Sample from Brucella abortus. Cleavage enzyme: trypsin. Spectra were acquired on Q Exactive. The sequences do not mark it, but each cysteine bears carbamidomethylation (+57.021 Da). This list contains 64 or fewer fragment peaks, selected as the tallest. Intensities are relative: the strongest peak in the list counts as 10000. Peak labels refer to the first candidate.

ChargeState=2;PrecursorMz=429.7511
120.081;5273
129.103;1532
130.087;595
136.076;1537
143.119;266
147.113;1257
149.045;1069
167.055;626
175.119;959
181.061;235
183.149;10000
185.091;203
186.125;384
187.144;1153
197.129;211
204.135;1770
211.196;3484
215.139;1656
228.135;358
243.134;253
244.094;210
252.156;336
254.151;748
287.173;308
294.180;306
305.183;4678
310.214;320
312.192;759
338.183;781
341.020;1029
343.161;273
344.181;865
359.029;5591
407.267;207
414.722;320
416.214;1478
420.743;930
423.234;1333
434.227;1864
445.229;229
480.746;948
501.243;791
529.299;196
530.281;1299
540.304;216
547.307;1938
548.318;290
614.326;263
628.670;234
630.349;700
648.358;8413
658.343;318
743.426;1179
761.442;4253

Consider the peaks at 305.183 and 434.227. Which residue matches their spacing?
The residue matching the gap of 129.044 is glutamate (E), residue mass 129.043.

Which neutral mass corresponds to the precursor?
Mass (neutral) 857.488 Da, computed as (m/z − 1.00728) × 2.

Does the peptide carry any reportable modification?
No, nothing to report.

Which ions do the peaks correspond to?
147.11 (y1+ +K) | 204.14 (y2+ +G) | 305.18 (y3+ +T) | 434.23 (y4+ +E) | 547.31 (y5+ +L) | 648.36 (y6+ +T) | 761.44 (y7+ +L) | 312.19 (b3+ +PLT) | 129.10 (y1-H2O+) | 130.09 (y1-NH3+) | 186.13 (y2-H2O+) | 287.17 (y3-H2O+) | 416.21 (y4-H2O+) | 529.30 (y5-H2O+) | 530.28 (y5-NH3+) | 630.35 (y6-H2O+) | 743.43 (y7-H2O+) | 294.18 (b3-H2O+) | 407.27 (b4-H2O+) | 183.15 (a2+) | 420.74 (precursor-H2O++) | 187.14 (internal LT-CO) | 197.13 (internal LT-H2O) | 215.14 (internal LT) | 243.13 (internal LE) | 344.18 (internal TLE) | 445.23 (internal TLET)

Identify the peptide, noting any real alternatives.
PLTLETGK [0.99]

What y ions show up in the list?
y1, y2, y3, y4, y5, y6 and y7.

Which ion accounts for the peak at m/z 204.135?
The peak at m/z 204.135 is y2+: the last 2 residues (GK), charge 1+.

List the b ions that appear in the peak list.
b3.

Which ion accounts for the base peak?
The peak at m/z 183.149 belongs to a2+, i.e. the first 2 residues (PL), charge 1+, minus CO.